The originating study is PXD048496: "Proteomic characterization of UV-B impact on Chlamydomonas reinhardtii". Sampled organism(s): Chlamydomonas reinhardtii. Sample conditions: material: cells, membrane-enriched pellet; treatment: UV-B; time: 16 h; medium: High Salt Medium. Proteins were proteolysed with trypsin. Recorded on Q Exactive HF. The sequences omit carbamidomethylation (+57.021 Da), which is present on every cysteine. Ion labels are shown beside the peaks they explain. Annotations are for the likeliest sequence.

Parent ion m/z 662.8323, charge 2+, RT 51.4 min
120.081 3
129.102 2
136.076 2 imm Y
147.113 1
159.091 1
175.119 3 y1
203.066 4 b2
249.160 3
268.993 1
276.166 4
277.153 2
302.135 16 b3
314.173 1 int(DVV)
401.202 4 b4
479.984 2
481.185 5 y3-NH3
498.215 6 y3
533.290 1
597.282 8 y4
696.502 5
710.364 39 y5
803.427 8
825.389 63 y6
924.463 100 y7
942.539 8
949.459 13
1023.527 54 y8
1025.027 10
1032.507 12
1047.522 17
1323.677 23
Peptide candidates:
* SDVVVDLVCYR (confidence 0.99)
Mods: only the fixed ones; Calculated mass: 1323.6493 Da; Matched intensity: 72%; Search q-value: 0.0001; Protein's organism: Chlamydomonas reinhardtii; Order not fixed by the main ion series: S1-D2, C9-Y10